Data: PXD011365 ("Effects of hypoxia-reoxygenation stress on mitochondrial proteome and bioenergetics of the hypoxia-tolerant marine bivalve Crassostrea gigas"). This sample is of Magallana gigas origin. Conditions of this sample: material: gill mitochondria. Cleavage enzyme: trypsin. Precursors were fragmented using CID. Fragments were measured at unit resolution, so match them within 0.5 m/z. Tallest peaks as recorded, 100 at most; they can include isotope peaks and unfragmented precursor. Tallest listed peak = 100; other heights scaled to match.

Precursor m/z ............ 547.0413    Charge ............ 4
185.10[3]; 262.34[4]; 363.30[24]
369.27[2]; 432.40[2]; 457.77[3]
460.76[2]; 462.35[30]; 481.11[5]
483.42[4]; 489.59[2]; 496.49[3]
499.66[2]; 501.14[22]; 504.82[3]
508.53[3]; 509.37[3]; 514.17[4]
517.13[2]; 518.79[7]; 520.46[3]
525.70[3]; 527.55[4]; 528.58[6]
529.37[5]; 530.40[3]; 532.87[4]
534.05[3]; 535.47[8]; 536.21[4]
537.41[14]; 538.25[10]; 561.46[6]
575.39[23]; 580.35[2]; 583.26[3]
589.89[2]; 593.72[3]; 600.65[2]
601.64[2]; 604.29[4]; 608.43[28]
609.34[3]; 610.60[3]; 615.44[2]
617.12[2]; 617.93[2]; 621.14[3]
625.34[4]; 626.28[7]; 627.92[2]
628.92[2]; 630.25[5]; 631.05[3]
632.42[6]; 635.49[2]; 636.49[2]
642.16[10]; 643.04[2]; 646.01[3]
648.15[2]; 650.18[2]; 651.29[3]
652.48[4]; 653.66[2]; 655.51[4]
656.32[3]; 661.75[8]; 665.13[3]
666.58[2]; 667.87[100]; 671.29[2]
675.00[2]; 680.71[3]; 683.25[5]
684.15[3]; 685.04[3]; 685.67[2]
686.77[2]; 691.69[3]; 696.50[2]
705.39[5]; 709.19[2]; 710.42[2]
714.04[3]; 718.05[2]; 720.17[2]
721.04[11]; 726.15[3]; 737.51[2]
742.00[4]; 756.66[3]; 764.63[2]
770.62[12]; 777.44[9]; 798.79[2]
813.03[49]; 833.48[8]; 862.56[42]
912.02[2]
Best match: IAPDLTDRDKEDIAAVVTSR, 0.99
Modifications: none
Elemental formula: C92H157N27O34
Mass error: -1.2 ppm
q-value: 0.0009
Measured neutral mass: 2184.136 Da
Fragment ions:
- 363.30: y_3
- 462.35: y_4
- 561.46: y_5
- 575.39: b_16³⁺
- 608.43: b_17³⁺
- 632.42: y_6
- 642.16: b_18³⁺
- 667.87: y_18³⁺
- 777.44: b_14²⁺
- 813.03: b_15²⁺
- 862.56: b_16²⁺